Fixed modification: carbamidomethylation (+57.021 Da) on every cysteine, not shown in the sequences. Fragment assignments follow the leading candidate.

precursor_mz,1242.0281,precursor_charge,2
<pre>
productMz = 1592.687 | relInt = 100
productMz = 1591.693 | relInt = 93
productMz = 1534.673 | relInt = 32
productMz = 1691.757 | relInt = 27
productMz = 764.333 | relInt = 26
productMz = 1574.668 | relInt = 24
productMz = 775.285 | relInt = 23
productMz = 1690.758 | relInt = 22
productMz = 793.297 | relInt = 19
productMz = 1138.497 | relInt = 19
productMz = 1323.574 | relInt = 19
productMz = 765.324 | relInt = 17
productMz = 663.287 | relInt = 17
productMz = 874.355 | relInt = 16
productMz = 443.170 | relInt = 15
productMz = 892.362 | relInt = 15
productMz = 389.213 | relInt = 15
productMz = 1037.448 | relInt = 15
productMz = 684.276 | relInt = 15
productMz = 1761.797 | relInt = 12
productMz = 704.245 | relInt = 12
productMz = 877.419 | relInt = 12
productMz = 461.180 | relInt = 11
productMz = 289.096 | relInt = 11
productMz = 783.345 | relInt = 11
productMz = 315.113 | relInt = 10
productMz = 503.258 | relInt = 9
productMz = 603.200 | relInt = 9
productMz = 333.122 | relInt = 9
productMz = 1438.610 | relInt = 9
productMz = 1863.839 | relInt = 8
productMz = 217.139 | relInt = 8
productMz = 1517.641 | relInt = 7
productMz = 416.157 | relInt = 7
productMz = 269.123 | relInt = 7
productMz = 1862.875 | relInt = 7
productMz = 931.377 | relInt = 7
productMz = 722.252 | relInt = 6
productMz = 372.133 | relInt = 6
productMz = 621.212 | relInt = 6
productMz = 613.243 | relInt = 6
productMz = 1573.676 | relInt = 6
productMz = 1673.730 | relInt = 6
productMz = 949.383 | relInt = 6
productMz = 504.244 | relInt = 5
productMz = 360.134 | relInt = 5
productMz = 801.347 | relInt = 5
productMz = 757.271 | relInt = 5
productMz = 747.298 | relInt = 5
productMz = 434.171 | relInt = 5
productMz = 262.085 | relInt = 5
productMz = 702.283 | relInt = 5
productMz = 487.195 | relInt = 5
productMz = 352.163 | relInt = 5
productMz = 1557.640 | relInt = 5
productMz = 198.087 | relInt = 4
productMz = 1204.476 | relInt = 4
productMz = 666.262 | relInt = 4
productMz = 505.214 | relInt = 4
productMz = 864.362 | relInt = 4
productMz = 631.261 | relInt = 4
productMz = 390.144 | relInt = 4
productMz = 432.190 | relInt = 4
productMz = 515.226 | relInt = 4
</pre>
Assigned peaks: internal TC at 262.085 | internal GPN at 269.123 | b3+ at 289.096 | internal CAT-H2O at 315.113 | internal CAT at 333.122 | b4+ at 360.134 | internal QTC-H2O at 372.133 | y4+ at 389.213 | internal QTC at 390.144 | internal CTAV at 432.190 | internal ATCT at 434.171 | b5-H2O+ at 443.170 | b5+ at 461.180 | y5+ at 503.258 | b6-H2O+ at 603.200 | b6+ at 621.212 | y6+ at 663.287 | b7-H2O+ at 704.245 | b7+ at 722.252 | y7+ at 764.333 | b8-H2O+ at 775.285 | b8+ at 793.297 | b9-H2O+ at 874.355 | y8+ at 877.419 | b9+ at 892.362 | b10-H2O+ at 931.377 | b10+ at 949.383 | y9+ at 1037.448 | y10+ at 1138.497 | y12+ at 1323.574 | y14-NH3+ at 1517.641 | y14+ at 1534.673 | y15-H2O+ at 1573.676 | y15-NH3+ at 1574.668 | y15+ at 1591.693 | y15+ isotope at 1592.687 | y16-NH3+ at 1673.730 | y16+ at 1690.758 | y16+ isotope at 1691.757 | y17+ at 1761.797
ID: AGCATCTAVGPNGQTCLTCNGGQK (99%)
PTMs: only the fixed ones
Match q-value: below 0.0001
Order not shown by the fragments: A1-C3, P11-N12, G13-Q14, G21-K24

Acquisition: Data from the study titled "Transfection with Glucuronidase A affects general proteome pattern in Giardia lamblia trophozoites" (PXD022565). Sampled organism(s): Giardia duodenalis assemblage B. Sample conditions: strain: WBC6; material: trophozoites; genotype: wild type (untransfected); medium: modified TYI-S-33. Proteolysis was carried out with trypsin. The spectra come from Q Exactive HF, and fragmentation was by HCD.